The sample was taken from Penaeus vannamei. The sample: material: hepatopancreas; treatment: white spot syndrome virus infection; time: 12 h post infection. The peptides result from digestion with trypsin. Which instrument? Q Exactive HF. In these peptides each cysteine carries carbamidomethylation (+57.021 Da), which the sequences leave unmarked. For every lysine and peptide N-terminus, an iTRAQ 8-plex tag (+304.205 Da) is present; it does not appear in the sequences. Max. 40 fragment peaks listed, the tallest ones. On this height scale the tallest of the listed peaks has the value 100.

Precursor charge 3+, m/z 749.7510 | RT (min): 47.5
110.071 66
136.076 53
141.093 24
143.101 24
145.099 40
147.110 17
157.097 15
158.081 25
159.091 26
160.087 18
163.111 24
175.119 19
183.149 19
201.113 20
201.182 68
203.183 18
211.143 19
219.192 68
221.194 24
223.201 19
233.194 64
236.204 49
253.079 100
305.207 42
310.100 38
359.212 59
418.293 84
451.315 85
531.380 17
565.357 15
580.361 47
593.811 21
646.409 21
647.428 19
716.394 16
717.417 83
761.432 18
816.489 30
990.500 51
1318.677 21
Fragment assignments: 451.315 (y1), 418.293 (b1), 717.417 (y3), 110.071 (H immonium), 359.212 (y3²⁺), 990.500 (b7), 580.361 (y2), 816.489 (y4), 1318.677 (b10), 646.409 (b3), 761.432 (b4), 531.380 (b2)
First choice: ILDDGGDLTNLVHEK - almost certain
Molecular formula: C84[13C]14H163N25[15N]2O32
Theoretical neutral mass: 2246.2368 Da
Error: -2.5 ppm
Backbone bonds with an ion: 10 of 14
Measured neutral mass: 2246.231 Da
Specificity: one end was not made by the enzyme